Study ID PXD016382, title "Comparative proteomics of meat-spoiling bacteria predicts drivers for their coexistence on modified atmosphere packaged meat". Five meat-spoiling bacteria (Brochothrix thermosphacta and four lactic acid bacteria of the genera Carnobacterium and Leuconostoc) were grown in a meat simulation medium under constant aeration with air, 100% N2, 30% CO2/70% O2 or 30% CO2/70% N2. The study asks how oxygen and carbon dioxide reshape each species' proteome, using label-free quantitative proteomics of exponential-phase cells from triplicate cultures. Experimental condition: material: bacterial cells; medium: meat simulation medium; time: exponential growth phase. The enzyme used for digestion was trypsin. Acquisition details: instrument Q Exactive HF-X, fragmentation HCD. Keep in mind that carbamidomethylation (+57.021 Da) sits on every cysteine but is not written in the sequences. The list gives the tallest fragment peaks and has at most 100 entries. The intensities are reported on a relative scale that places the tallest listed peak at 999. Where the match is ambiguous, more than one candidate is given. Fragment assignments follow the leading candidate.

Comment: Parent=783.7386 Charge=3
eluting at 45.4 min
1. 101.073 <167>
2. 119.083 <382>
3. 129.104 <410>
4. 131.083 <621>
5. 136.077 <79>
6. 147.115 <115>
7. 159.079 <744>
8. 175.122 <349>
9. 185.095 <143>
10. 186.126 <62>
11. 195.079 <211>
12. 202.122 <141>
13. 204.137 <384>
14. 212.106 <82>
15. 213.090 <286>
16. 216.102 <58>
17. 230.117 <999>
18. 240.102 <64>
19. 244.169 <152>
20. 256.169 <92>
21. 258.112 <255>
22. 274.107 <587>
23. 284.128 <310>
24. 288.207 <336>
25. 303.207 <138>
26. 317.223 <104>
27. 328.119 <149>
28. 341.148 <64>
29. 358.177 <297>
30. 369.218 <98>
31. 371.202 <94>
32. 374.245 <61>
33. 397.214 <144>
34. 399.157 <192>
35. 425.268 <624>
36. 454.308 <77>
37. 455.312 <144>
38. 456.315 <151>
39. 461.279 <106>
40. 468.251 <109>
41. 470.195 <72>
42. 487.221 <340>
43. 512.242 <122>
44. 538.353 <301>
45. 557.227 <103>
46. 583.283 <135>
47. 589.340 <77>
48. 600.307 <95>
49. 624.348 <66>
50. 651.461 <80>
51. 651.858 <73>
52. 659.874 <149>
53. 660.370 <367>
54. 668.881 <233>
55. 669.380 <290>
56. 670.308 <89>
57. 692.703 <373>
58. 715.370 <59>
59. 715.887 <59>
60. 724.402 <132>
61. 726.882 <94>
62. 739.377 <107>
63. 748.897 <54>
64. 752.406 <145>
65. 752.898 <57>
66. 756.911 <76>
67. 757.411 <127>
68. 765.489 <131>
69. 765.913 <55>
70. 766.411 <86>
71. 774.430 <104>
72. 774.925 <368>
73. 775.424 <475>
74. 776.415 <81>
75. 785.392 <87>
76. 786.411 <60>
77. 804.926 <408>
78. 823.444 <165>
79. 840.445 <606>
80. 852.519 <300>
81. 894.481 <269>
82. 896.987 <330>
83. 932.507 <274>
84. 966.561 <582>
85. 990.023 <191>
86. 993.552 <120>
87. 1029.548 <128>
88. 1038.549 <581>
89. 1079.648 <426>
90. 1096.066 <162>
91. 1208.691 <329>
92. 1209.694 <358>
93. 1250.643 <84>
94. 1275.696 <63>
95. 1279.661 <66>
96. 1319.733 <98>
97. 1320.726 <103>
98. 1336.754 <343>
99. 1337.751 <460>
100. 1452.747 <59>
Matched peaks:
147.12,y1
204.14,y2
303.21,y3
374.25,y4
461.28,y5
589.34,y6
752.41,y7
823.44,y8
894.48,y9
993.55,y10
1452.75,y14
726.88,y14(2+)
776.42,y15(2+)
804.93,y16(2+)
840.45,y17(2+)
896.99,y18(2+)
932.51,y19(2+)
990.02,y20(2+)
1038.55,y21(2+)
692.70,y21(3+)
1096.07,y22(2+)
159.08,b2
274.11,b3
557.23,b6
670.31,b7
129.10,y1-H2O
186.13,y2-H2O
1029.55,y21-H2O(2+)
131.08,a2
256.17,internal ALA
284.13,internal ADP
328.12,internal DPD
397.21,internal PDAL
399.16,internal ADPD
468.25,internal PDALA
101.07,imm(Q)
136.08,imm(Y)
Interpretation: SADPDALAGVDTDKVAAYQSAVGK (near certain, 99%)
Formula: C100H161N27O38
Mass error: +18.9 ppm
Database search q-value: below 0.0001
Measured neutral mass: 2348.194 Da